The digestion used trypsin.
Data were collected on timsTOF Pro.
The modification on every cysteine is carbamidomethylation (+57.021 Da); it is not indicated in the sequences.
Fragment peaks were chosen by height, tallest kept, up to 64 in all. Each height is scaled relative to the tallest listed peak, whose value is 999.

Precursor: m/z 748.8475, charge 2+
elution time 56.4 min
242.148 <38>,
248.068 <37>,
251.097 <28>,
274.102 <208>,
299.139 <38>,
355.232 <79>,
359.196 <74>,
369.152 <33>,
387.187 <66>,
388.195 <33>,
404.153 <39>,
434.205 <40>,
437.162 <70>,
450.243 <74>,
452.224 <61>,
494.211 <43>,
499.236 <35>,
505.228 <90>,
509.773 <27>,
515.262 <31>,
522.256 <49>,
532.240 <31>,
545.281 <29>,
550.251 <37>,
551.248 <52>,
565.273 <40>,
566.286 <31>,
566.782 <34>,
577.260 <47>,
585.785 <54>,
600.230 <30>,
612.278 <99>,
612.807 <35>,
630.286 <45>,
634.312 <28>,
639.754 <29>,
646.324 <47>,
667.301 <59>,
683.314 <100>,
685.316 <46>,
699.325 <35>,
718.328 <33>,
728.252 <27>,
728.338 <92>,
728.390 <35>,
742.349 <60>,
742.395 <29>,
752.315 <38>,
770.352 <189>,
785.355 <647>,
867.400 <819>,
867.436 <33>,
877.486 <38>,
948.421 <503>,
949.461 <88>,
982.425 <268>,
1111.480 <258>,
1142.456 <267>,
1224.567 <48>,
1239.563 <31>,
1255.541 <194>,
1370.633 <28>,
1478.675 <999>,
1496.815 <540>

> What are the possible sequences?
1) QLICDPSYVMDR, 99%

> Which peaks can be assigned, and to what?
683.314	y5
770.352	y6
867.400	y7
434.205	y7²⁺
982.425	y8
1142.456	y9
1255.541	y10
242.148	b2
355.232	b3
515.262	b4
630.286	b5
404.153	y3-NH3
612.278	b5-H2O

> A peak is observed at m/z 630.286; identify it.
Peak at m/z 630.286, assigned b5: the first 5 residues (QLICD), charge 1+.

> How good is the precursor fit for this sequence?
By calculation the m/z is 748.8472, which means an error of +0.3 ppm.